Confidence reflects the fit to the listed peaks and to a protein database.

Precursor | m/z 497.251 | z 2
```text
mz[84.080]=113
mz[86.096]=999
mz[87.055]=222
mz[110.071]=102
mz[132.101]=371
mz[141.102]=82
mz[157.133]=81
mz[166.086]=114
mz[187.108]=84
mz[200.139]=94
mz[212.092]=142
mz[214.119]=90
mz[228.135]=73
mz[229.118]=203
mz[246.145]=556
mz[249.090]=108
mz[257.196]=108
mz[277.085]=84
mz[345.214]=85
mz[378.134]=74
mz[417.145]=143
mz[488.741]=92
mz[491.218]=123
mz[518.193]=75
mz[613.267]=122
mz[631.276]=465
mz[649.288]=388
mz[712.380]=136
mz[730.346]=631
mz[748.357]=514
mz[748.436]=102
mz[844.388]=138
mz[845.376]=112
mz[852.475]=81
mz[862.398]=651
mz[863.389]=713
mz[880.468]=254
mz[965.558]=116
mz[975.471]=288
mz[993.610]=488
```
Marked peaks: y1 +L = 132.101, y2 +N = 246.145, y3 +V = 345.214, b4 = 491.218, b6 +GT = 649.288, b7 +V = 748.357, b8 +N = 862.398, y2-H2O = 228.135, y2-NH3 = 229.118, y8-NH3 = 863.389, b6-H2O = 631.276, b7-H2O = 730.346, b8-H2O = 844.388, b8-NH3 = 845.376, precursor-NH3²⁺ = 488.741, int(VN) = 214.119, int(TM(+15.99)) = 249.090, int(M(+15.99)E) = 277.085, int(TM(+15.99)E) = 378.134, imm L/I = 86.096, imm N = 87.055
Top hit: LTM(+15.99)EGTVNL
Conf.: 0.65
Other contenders: SLSMETVNI (0.35)
Another sequence also explains some of the peaks.

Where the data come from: Source species: Homo sapiens. Experimental condition: run type: fraction series; strain: SK-N-MC expressing HLA-A*02:01; material: cells; health: Ewing sarcoma; treatment: untreated; extract: HLA class I peptides (bb7.2 immunoprecipitation); fraction: 2. Digestion enzyme: none used. Mass spectrometer: Orbitrap Fusion.